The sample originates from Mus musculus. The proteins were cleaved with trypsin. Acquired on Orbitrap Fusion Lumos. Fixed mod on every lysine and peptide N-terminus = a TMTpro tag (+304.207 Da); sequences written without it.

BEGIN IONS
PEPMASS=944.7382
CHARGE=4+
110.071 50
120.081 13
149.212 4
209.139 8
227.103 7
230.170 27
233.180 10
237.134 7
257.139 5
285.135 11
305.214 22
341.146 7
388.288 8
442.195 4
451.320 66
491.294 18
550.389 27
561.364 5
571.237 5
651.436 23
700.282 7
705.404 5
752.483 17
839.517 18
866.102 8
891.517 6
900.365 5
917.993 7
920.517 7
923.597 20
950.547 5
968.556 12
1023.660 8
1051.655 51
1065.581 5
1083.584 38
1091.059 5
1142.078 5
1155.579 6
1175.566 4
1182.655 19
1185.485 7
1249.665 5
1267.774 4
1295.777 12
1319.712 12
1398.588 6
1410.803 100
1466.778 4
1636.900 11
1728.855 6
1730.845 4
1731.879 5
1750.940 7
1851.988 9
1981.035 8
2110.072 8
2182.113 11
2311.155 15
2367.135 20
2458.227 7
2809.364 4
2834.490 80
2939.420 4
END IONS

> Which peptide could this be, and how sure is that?
1. WKQPFDPENTEEAEFHVDESTTVK (confidence 99%)

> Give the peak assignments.
451.320,y1
550.389,y2
651.436,y3
752.483,y4
839.517,y5
968.556,y6
1083.584,y7
1182.655,y8
1319.712,y9
1466.778,y10
491.294,b1
923.597,b2
1051.655,b3
1295.777,b5
1410.803,b6
1636.900,b8
1750.940,b9
1851.988,b10
1981.035,b11
2110.072,b12
1091.059,b13++
1155.579,b14++
950.547,y6-H2O
1065.581,y7-H2O
917.993,b10-NH3++
1023.660,a3
1267.774,a5
209.139,int. HV-CO
227.103,int. PE
237.134,int. HV
257.139,int. FH-CO
285.135,int. FH
341.146,int. PEN
442.195,int. PENT
561.364,int. KQ
571.237,int. PENTE
700.282,int. PENTEE
110.071,immonium H
120.081,immonium F
305.214,intact tag

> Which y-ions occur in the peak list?
y1, y2, y3, y4, y5, y6, y7, y8, y9 and y10.

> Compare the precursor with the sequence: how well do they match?
Taking 944.7372 as the calculated m/z, the error equals +1.0 ppm.

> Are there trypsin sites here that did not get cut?
Missed after K2; count 1.